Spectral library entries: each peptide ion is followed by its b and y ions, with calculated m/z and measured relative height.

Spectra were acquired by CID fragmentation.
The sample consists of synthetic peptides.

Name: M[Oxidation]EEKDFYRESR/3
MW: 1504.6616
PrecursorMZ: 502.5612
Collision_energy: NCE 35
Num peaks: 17
175.119 1 y1
262.151 26 y2
277.085 6 b2
355.683 3 y5²⁺
391.194 3 y3
406.128 7 b3
429.217 100 y6²⁺
486.730 27 y7²⁺
534.223 1 b4
550.778 23 y8²⁺
558.245 2 b8²⁺
615.299 63 y9²⁺
622.766 36 b9²⁺
649.250 33 b5
666.282 1 b10²⁺
679.820 19 y10²⁺
857.426 3 y6

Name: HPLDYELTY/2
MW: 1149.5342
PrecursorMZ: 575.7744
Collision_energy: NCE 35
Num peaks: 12
182.081 26 y1
235.119 1 b2
283.129 36 y2
396.213 5 y3
434.714 7 b7²⁺
463.230 3 b4
485.237 100 b8²⁺
525.255 2 y4
626.293 3 b5
755.336 12 b6
868.420 66 b7
969.468 85 b8

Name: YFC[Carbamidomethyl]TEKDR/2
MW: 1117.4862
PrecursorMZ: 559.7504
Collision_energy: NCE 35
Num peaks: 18
175.119 24 y1
290.146 9 y2
311.139 21 b2
324.669 1 y5²⁺
404.685 87 y6²⁺
415.181 1 b6²⁺
418.241 26 y3
471.170 19 b3
472.695 6 b7²⁺
478.219 59 y7²⁺
547.283 55 y4
572.217 2 b4
648.331 55 y5
701.260 10 b5
808.362 100 y6
829.355 2 b6
944.382 69 b7
955.430 6 y7

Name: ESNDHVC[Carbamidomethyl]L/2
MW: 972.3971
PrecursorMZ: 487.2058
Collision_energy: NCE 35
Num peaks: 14
217.082 2 b2
292.133 100 y2
341.643 32 b6²⁺
379.169 5 y6²⁺
391.201 13 y3
421.659 45 b7²⁺
422.685 22 y7²⁺
446.152 3 b4
528.260 8 y4
583.211 5 b5
643.287 7 y5
682.279 25 b6
757.330 10 y6
842.310 18 b7